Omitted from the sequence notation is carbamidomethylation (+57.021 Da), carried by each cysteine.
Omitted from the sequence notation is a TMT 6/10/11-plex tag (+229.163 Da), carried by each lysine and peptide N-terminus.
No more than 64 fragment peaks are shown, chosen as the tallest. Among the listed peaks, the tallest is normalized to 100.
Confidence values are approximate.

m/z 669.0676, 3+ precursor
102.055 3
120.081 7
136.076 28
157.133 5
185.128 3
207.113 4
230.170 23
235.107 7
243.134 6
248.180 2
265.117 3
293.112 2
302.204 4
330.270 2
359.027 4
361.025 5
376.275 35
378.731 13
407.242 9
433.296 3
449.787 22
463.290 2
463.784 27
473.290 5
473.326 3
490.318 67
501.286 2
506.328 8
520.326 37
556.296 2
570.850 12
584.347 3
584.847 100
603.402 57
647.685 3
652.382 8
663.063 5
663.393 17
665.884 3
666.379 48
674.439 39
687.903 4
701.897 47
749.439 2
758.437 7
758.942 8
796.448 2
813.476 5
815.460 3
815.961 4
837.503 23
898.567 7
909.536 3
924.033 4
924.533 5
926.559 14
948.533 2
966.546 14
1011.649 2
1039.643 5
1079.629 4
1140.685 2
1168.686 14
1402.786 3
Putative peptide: RLGAEGIIEYALNK (confidence 0.99)
Molecular formula: C85[13C]8H155N21[15N]2O25 | Protein match: ATP phosphoribosyltransferase (hisG, A0A6P1ZJL5) | Residues: 278-291 | Neutral mass: 2004.181 Da | Residues whose order the peaks leave open: R1-E5
Peaks accounted for: 102.055: E immonium, 136.076: Y immonium, 157.133: int. AL-CO, 185.128: int. AL, 207.113: int. YA-CO, 230.170: tag ion, 235.107: int. YA, 243.134: int. IE, 265.117: int. EY-CO, 293.112: int. EY, 302.204: y3++, 376.275: y1, 378.731: b5++, 407.242: b6++, 463.784: b7++, 473.290: y2-NH3, 490.318: y2, 520.326: b8++, 584.847: b9++, 603.402: y3, 663.063: p-H2O+++, 663.393: p-NH3+++, 666.379: b10++, 674.439: y4, 701.897: b11++, 749.439: b12-H2O++, 758.437: b12++, 758.942: b12++ isotope, 796.448: b6-NH3, 813.476: b6, 815.460: b13++, 815.961: b13++ isotope, 837.503: y5, 898.567: a7, 909.536: b7-NH3, 926.559: b7, 948.533: y6-H2O, 966.546: y6, 1011.649: a8, 1039.643: b8, 1079.629: y7, 1140.685: a9, 1168.686: b9, 1402.786: b11

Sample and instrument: Species: Oceanidesulfovibrio marinus. Conditions of this sample: run type: fraction series; strain: CS1; material: cells. Enzyme used for proteolysis: trypsin. The instrument was Q Exactive Plus, and the fragmentation method was HCD.